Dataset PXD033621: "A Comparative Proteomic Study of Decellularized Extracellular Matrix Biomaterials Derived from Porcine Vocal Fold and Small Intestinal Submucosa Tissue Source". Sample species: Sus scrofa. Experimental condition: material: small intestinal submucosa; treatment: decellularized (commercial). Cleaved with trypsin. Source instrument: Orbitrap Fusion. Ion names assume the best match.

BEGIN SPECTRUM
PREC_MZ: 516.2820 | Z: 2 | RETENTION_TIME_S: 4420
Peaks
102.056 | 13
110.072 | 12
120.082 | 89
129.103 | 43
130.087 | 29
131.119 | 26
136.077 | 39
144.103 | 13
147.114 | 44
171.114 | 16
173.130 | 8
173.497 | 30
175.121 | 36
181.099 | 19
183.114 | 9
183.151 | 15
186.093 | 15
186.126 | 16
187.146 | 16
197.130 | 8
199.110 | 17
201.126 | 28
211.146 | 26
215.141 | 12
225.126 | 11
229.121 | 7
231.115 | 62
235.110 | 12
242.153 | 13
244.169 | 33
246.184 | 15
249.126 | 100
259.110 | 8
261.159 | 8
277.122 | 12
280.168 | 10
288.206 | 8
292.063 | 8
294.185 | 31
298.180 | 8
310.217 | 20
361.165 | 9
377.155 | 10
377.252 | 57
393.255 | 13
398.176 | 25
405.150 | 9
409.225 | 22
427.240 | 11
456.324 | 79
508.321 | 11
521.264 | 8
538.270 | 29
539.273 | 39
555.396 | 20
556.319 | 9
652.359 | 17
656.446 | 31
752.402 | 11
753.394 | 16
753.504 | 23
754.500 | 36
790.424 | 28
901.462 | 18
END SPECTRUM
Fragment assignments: 120.082 = F immonium, 129.103 = y1-H2O, 130.087 = y1-NH3, 136.077 = Y immonium, 147.114 = y1, 225.126 = b2-NH3, 242.153 = b2, 294.185 = y2, 393.255 = y3, 398.176 = int(SFY), 556.319 = y4, 790.424 = y6, 901.462 = y7-NH3
Candidate: LQSFYVFK
Probability correct: 0.98
Chemical formula: C52H74N10O12 | Theoretical neutral mass: 1030.5488 Da | Intensity explained: 27% | Backbone bonds with an ion: 5 of 7 | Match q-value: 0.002 | Protein's organism: Sus scrofa | Neutral mass: 1030.549 Da